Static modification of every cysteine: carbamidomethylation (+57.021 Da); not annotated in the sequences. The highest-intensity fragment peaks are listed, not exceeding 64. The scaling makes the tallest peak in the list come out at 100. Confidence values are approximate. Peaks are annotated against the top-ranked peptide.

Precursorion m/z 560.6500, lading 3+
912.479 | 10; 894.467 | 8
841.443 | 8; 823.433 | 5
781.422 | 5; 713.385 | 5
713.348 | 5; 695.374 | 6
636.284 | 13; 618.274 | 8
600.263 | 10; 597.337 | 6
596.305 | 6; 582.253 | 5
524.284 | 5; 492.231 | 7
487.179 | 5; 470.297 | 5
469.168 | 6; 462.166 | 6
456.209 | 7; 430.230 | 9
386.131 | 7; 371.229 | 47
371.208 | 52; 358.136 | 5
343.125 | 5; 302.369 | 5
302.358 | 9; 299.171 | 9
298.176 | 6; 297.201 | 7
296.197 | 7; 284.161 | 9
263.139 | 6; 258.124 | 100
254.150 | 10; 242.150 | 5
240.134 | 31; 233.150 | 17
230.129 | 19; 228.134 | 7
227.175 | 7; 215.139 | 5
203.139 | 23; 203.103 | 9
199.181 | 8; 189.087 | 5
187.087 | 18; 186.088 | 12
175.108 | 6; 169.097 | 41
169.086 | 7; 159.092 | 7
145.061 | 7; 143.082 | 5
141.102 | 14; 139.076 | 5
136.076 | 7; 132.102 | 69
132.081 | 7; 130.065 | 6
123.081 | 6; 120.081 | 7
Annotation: 132.102 is y1, 175.108 is a2, 203.103 is b2, 203.139 is y2, 228.134 is int(VAG), 240.134 is int(PAA), 242.150 is int(GAL), 284.161 is int(PSV), 298.176 is b3-18, 299.171 is int(LGQ), 371.229 is y4, 430.230 is b4, 470.297 is y5, 596.305 is b6-18, 695.374 is b7-18, 713.385 is b7, 823.433 is b9-18, 841.443 is b9, 894.467 is b10-18, 912.479 is b10
Best hit: TTINPSVAGALGQVPAAL [99%]
Formula: C74H126N20O24 | Mass error: +1.7 ppm | Matched intensity: 36% | Backbone bonds with an ion: 9 of 17 | Observed mass: 1678.928 Da | Cleavage: one end was not made by the enzyme | Order taken from the database: I3-N4, P5-V7, A8-G9, L11-Q13, P15-A16

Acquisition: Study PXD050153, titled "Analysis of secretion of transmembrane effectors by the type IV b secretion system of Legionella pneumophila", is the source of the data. The sample was obtained from Legionella pneumophila. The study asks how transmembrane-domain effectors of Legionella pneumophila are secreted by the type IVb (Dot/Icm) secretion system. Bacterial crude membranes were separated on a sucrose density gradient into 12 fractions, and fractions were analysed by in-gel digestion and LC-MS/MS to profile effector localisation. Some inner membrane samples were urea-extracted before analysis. Proteins were proteolysed with trypsin. The instrument in this experiment was Q Exactive; ions were fragmented by HCD.